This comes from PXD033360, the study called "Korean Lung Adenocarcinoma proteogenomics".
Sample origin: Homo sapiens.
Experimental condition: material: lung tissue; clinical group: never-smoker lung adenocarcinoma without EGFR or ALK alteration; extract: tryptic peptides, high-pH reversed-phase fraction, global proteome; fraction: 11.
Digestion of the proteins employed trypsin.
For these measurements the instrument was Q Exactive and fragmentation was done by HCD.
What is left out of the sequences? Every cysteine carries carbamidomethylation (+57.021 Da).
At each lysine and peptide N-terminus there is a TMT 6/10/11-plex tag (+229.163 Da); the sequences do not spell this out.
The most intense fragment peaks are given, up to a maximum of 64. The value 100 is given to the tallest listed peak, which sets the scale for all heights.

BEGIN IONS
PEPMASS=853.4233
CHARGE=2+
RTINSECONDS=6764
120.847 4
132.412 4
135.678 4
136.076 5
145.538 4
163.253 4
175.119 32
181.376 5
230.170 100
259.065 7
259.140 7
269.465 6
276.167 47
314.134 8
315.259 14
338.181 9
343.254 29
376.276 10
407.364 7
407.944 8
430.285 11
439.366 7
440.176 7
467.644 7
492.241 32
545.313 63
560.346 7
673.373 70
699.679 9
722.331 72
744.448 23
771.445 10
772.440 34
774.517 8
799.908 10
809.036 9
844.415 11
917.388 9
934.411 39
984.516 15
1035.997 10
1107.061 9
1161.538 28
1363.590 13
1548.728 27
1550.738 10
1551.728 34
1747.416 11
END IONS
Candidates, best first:
1) LSDQVPDTESETR (very high, 99%)
Cleavages seen: 9 of 12
Protein: Complement C3 (C3, P01024)
Taxon: Homo sapiens
Termini: one end was not made by the enzyme
Residues whose order the peaks leave open: P6-D7, T8-E9, S10-E11
Matched peaks:
ion	m/z
tag ion	230.170
y6	722.331
b4	673.373
b3	545.313
y2	276.167
y8	934.411
b5	772.440
y4	492.241
y1	175.119
b1	343.254
y10	1161.538
a5	744.448
b7	984.516
a1	315.259
y12	1363.590
b2	430.285
prec-H2O^2	844.415
y8-NH3	917.388
int(PDT)	314.134
y2-NH3	259.140